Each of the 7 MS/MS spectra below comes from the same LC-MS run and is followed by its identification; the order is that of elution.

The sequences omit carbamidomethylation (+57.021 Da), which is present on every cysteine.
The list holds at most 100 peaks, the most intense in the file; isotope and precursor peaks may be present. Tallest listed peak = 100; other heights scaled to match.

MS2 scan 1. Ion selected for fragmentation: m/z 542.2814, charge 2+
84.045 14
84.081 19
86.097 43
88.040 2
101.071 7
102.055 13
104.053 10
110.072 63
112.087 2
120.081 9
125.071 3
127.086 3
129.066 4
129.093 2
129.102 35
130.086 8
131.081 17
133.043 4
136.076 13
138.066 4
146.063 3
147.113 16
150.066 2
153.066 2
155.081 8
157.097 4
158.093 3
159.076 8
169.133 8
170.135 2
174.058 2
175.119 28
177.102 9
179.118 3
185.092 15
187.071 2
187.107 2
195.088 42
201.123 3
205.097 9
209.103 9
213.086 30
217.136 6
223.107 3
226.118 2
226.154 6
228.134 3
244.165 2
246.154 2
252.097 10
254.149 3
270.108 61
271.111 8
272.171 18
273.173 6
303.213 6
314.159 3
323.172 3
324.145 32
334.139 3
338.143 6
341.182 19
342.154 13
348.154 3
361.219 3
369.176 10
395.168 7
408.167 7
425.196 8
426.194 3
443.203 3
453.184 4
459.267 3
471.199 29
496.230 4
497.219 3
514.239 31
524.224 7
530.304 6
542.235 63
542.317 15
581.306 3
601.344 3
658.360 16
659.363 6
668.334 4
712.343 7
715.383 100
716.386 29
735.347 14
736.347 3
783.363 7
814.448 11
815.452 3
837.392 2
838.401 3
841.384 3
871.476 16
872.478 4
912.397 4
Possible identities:
* DPGVGGAAAAAAR (prob. 99%)
Peak assignments:
715.38,y9
270.11,b3
213.09,b2
716.39,y9 M+1
175.12,y1
341.18,a4
658.36,y8
871.48,y11
185.09,a2
814.45,y10
369.18,b4
252.10,b3-H2O
271.11,b3 M+1
530.30,y6
659.36,y8 M+1
872.48,y11 M+1
601.34,y7
426.19,b5
838.40,b11
459.27,y5
254.15,internal PGV
158.09,y1-NH3
815.45,y10 M+1
112.09,imm. R-NH3
246.15,y2
88.04,a1

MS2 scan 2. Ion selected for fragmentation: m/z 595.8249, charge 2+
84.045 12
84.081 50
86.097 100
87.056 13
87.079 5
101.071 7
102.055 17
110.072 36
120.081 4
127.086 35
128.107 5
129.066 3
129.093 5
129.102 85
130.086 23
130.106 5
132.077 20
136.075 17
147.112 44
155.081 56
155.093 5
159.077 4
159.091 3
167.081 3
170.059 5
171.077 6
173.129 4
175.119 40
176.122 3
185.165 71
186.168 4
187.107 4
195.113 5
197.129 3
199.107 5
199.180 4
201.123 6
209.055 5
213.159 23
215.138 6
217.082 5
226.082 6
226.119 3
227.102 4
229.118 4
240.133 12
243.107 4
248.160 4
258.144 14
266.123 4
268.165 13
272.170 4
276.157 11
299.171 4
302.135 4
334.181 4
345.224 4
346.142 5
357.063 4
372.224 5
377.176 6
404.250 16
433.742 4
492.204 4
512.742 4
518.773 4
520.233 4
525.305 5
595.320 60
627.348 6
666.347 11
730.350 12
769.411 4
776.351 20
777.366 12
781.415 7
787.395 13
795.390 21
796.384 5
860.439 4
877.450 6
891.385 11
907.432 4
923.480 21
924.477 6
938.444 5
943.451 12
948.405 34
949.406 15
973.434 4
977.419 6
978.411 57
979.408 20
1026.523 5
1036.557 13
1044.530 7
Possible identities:
* GPLKEFDKEK (prob. 99%)
Peak assignments:
86.10,imm. L/I
129.10,y1-H2O
155.08,b2
84.08,imm. K-NH3
147.11,y1
127.09,a2
130.09,y1-NH3
795.39,y6
923.48,y7
102.06,imm. E
404.25,y3
258.14,y2-H2O
1036.56,y8
787.40,b7
268.17,b3
84.05,imm. E-H2O
777.37,y6-H2O
666.35,y5
276.16,y2
1044.53,b9
924.48,y7 M+1
130.11,y1-H2O M+1
525.31,b5
1026.52,b9-H2O
120.08,imm. F

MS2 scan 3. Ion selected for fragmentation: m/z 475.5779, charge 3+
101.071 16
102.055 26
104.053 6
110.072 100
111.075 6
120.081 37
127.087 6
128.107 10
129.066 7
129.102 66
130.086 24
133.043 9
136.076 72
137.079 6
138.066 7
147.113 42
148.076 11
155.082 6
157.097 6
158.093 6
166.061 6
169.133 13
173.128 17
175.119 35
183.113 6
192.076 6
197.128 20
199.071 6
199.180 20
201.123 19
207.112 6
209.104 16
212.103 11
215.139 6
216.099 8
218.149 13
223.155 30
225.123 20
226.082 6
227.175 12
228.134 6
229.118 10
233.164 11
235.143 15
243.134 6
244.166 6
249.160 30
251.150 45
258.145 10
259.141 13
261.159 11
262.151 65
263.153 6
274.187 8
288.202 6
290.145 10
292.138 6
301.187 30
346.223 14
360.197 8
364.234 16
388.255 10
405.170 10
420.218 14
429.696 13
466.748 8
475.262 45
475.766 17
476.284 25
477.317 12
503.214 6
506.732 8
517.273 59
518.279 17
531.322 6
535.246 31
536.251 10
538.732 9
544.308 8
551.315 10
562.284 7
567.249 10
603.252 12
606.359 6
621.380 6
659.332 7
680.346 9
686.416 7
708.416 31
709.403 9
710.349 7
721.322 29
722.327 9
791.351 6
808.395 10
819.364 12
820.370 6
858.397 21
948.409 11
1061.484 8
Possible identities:
* HLLLECDKDGPK (prob. 99%)
Peak assignments:
110.07,imm. H
129.10,y1-H2O
251.15,b2
147.11,y1
223.16,a2
301.19,y3
102.06,imm. E
130.09,y1-NH3
364.23,b3
346.22,b3-H2O
819.36,y7
477.32,b4
948.41,y8
133.04,imm. C(cam)
1061.48,y9
544.31,y5
659.33,y6
606.36,b5
244.17,y2
820.37,y7 M+1
111.08,imm. H M+1

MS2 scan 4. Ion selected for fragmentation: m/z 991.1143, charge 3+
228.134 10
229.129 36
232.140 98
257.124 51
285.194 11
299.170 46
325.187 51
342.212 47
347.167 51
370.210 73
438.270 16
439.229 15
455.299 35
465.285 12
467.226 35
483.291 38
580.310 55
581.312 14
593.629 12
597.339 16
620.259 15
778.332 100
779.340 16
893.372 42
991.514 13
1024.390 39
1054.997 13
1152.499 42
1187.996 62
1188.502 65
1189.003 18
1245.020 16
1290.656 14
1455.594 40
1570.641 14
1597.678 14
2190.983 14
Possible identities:
* LGAGALNPGSYASLEDTSDKMDGTASDDGR (prob. 90%)
Peak assignments:
778.33,y8
232.14,y2
370.21,b5
1188.50,y23^2+ M+1
1188.00,y23^2+
580.31,b7-NH3
325.19,internal LNP
257.12,internal GAGA
347.17,y3
342.21,a5
299.17,b4
1152.50,y11
893.37,y9
1455.59,y14
1024.39,y10
483.29,b6
455.30,a6
1189.00,y23^2+ M+2
597.34,b7
779.34,y8 M+1
1245.02,y24^2+
620.26,y6
581.31,b7-NH3 M+1
1570.64,y15
465.29,b6-H2O
228.13,internal LN

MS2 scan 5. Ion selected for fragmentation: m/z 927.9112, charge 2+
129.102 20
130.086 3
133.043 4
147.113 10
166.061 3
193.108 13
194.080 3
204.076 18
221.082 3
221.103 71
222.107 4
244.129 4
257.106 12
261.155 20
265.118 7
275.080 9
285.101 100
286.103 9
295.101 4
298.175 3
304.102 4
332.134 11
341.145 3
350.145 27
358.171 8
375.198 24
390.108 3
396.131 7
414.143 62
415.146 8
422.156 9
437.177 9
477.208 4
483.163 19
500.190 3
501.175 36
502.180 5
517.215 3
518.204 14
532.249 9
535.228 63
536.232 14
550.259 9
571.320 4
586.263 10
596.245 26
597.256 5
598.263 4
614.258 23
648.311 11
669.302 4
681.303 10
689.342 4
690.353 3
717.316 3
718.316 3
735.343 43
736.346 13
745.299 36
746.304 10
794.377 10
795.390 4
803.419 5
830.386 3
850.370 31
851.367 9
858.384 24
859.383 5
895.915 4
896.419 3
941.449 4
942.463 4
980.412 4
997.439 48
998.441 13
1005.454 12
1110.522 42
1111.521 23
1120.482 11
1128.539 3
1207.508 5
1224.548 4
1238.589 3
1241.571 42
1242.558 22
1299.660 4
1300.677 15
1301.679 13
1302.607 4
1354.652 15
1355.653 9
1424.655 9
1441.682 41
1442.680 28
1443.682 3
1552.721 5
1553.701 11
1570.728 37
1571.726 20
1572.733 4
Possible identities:
* M(ox)HESLMLFDSICNNK (prob. 99%)
Peak assignments:
285.10,b2
221.10,b2-CH4SO
535.23,y4
414.14,b3
997.44,y8
735.34,y6
1110.52,y9
1241.57,y10
1441.68,y12
1570.73,y13
501.18,b4
745.30,b6
850.37,y7
1442.68,y12 M+1
350.15,b3-CH4SO
596.25,b5-H2O
858.38,b7
375.20,y3
1111.52,y9 M+1
614.26,b5
1571.73,y13 M+1
261.16,y2
129.10,y1-H2O
483.16,b4-H2O
1354.65,y11
518.20,y4-NH3
536.23,y4 M+1
998.44,y8 M+1
736.35,y6 M+1
1005.45,b8
257.11,a2
1120.48,b9
1553.70,y13-NH3
648.31,y5
147.11,y1
681.30,b6-CH4SO
586.26,a5
746.30,b6 M+1
1355.65,y11 M+1
275.08,internal CN
286.10,b2 M+1
550.26,b5-CH4SO
851.37,y7 M+1
1424.66,y12-NH3
437.18,b4-CH4SO
415.15,b3 M+1
358.17,y3-NH3
396.13,b3-H2O
1207.51,b10
1552.72,y13-H2O
502.18,b4 M+1
859.38,b7 M+1
895.92,precursor-CH4SO^2+
980.41,y8-NH3
1572.73,y13 M+2
244.13,y2-NH3
941.45,b8-CH4SO
133.04,imm. C(cam)
222.11,b2-CH4SO M+1
1224.55,y10-NH3
896.42,precursor-CH4SO^2+ M+1
718.32,y6-NH3
830.39,a7
130.09,y1-NH3
517.22,y4-H2O
1443.68,y12 M+2

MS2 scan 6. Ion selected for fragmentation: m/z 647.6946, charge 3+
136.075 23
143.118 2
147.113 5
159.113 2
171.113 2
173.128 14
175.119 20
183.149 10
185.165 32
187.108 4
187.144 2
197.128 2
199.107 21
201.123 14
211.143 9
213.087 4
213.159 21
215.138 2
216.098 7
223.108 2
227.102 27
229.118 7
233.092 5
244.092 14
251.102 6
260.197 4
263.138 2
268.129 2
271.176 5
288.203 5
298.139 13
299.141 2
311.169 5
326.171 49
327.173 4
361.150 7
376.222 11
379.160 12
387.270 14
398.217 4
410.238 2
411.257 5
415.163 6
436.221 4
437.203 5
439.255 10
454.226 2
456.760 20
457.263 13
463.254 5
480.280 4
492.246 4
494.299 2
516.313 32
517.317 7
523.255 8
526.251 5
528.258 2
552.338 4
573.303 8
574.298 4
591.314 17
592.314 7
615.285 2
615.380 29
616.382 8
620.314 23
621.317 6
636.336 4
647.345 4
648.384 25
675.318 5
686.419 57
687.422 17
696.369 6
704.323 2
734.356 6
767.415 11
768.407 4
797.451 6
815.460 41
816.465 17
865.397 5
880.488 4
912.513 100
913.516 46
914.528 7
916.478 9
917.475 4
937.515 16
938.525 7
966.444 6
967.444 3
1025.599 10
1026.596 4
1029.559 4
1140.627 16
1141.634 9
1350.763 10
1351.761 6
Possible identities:
* LVYSQPLDLPEAVEVIR (prob. 99%)
Peak assignments:
912.51,y8
686.42,y6
326.17,internal PLD
913.52,y8 M+1
815.46,y7
516.31,y4
185.17,a2
615.38,y5
227.10,internal PE
136.08,imm. Y
213.16,b2
199.11,internal PE-CO
456.76,y8^2+
175.12,y1
591.31,b5
687.42,y6 M+1
816.47,y7 M+1
1140.63,y10
387.27,y3
201.12,internal LD-CO
457.26,y8^2+ M+1
298.14,internal PEA
379.16,internal YSQ
376.22,b3
439.26,internal PLDL
183.15,internal PL-CO
1350.76,y12
1025.60,y9
1141.63,y10 M+1
916.48,b8
211.14,internal PL
573.30,b5-H2O
616.38,y5 M+1
229.12,internal LD
361.15,internal YSQ-H2O
517.32,y4 M+1
592.31,b5 M+1
216.10,internal SQ
251.10,internal YS
797.45,y7-H2O
1351.76,y12 M+1
288.20,y2
463.25,b4
233.09,internal YS-H2O
271.18,y2-NH3
526.25,internal PEAVE
1029.56,b9
327.17,internal PLD M+1
1026.60,y9 M+1
917.48,b8 M+1
263.14,internal VY
454.23,internal QPLD
171.11,internal AV
223.11,internal YS-CO
143.12,internal AV-CO
299.14,internal PEA M+1

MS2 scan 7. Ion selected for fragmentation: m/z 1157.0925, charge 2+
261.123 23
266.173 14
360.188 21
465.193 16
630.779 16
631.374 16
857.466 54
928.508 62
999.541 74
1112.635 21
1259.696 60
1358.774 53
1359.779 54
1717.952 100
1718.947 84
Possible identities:
* TSEFMPYVVFIAAPELETLR (prob. 90%)
Peak assignments:
1717.95,y15
1718.95,y15 M+1
999.54,y9
928.51,y8
1259.70,y11
857.47,y7
1359.78,y12 M+1
1358.77,y12
261.12,internal PY
1112.64,y10
360.19,internal PYV
465.19,b4
631.37,y5

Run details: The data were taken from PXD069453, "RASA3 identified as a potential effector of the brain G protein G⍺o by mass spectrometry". Sampled organism(s): Mus musculus. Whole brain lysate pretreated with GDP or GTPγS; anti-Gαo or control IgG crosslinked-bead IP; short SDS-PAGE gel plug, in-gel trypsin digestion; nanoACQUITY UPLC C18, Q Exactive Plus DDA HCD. Digestion enzyme: trypsin. Instrument = Q Exactive Plus.